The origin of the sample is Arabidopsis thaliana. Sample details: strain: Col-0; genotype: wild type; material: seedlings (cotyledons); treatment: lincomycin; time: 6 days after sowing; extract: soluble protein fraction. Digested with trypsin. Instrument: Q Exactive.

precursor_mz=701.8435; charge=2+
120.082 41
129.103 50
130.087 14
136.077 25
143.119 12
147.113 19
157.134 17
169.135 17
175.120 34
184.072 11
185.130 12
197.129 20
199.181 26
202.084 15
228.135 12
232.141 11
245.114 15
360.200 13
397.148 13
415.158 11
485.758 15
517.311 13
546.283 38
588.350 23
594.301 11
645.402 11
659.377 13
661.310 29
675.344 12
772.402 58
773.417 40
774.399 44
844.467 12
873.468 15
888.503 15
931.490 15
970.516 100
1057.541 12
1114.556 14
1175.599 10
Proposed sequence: GGSSGSPVIDWQGR
Conf.: 99%
Alternatives: none
PTMs: none | Molecular formula: C59H91N19O21 | Precursor mass error: +6.2 ppm | Matched intensity: 45% | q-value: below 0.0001 | Order taken from the database: G1-S3
Explained peaks: 175.120 (y1 +R) | 232.141 (y2 +G) | 360.200 (y3 +Q) | 546.283 (y4 +W) | 661.310 (y5 +D) | 774.399 (y6 +I) | 873.468 (y7 +V) | 970.516 (y8 +P) | 485.758 (y8²⁺) | 1057.541 (y9 +S) | 1114.556 (y10 +G) | 202.084 (b3 +GGS) | 184.072 (b3-H2O) | 415.158 (b6-H2O) | 169.135 (internal PV-CO) | 197.129 (internal PV)